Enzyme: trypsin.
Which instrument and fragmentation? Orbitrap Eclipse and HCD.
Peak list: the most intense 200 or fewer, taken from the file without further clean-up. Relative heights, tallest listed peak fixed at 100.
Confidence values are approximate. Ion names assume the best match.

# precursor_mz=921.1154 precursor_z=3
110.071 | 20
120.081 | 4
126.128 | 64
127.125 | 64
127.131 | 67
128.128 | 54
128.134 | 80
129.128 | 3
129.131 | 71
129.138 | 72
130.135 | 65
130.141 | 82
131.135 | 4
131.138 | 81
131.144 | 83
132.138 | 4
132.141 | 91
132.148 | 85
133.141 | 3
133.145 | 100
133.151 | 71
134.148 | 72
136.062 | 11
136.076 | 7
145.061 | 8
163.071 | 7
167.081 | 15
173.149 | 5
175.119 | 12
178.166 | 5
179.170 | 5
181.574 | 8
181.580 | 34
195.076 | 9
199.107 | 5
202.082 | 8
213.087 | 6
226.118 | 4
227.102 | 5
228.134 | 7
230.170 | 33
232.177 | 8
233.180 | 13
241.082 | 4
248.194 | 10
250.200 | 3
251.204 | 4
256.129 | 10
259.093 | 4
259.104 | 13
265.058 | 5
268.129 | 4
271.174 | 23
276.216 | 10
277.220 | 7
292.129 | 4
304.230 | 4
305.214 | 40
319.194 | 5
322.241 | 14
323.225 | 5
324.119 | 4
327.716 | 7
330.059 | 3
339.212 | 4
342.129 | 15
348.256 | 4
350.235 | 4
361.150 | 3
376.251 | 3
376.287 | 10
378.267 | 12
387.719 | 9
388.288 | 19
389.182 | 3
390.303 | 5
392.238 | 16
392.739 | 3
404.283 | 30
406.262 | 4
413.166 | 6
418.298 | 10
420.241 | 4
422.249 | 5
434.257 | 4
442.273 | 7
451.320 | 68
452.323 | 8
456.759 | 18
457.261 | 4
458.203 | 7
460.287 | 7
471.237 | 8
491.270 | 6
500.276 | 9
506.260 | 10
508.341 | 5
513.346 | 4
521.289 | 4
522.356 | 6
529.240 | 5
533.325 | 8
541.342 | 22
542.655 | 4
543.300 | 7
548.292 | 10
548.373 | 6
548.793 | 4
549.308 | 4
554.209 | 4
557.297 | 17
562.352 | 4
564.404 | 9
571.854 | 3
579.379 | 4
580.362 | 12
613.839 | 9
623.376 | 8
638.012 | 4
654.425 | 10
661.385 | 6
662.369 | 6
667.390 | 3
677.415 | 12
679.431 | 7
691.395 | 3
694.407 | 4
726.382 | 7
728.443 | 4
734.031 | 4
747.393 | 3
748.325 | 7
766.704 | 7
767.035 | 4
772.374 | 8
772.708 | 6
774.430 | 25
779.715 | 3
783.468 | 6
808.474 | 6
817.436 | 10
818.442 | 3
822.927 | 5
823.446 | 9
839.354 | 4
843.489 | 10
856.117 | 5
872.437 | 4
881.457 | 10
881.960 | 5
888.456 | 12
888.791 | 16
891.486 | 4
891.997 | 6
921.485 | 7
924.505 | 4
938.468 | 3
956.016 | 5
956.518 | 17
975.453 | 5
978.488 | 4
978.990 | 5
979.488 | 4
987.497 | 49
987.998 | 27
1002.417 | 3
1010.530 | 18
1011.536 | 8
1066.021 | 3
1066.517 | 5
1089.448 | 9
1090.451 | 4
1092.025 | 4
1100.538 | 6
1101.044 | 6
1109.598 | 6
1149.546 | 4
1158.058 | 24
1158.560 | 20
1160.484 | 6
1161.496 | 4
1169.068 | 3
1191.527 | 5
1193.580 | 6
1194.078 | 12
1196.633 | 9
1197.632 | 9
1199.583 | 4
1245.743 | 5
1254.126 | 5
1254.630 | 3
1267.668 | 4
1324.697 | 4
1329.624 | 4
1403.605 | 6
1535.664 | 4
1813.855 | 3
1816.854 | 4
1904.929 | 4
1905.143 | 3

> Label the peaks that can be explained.
y_2 at 163.071 | y_15 at 1535.664 | b_1 at 404.283 | b_2 at 541.342 | b_2++ at 271.174 | b_3 at 654.425 | b_3++ at 327.716 | b_4 at 783.468 | b_4++ at 392.238 | b_5++ at 456.759 | b_6++ at 500.276 | b_7++ at 557.297 | b_8++ at 613.839 | b_12++ at 881.457 | b_14++ at 987.497 | b_16++ at 1100.538 | b_17++ at 1158.058 | b_18++ at 1193.580 | y_2-H2O at 145.061 | y_3-H2O at 202.082 | y_4-H2O at 259.104 | b_6-H2O++ at 491.270 | b_7-H2O++ at 548.292 | b_14-H2O++ at 978.488 | b_16-NH3++ at 1092.025 | b_17-NH3++ at 1149.546 | a_1 at 376.287 | a_2 at 513.346 | int. AVG at 228.134 | int. EPD-H2O at 324.119 | int. EPD at 342.129 | int. PEDA at 413.166 | int. PDPED at 554.209 | imm H at 110.071 | imm Y at 136.076 | whole tag at 305.214 | tag reporter at 126.128 | tag reporter at 127.125 | tag reporter at 127.131 | tag reporter at 128.128 | tag reporter at 128.134 | tag reporter at 129.128 | tag reporter at 129.131 | tag reporter at 129.138 | tag reporter at 130.135 | tag reporter at 130.141 | tag reporter at 131.135 | tag reporter at 131.138 | tag reporter at 131.144 | tag reporter at 132.138 | tag reporter at 132.141 | tag reporter at 132.148 | tag reporter at 133.141 | tag reporter at 133.145 | tag reporter at 133.151 | tag reporter at 134.148 | b_4++ isotope at 392.739 | b_5++ isotope at 457.261 | b_7-H2O++ isotope at 548.793 | b_12++ isotope at 881.960 | b_14-H2O++ isotope at 978.990 | b_14-H2O++ 2nd isotope at 979.488 | b_14++ isotope at 987.998 | b_16++ isotope at 1101.044 | b_17++ isotope at 1158.560 | b_18++ isotope at 1194.078

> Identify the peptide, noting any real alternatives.
[+304.2071]-VHLEESNLSYREPDPEDAVGGSG [0.99]

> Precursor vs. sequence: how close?
Theory gives m/z 921.1127; the error is then +2.9 ppm.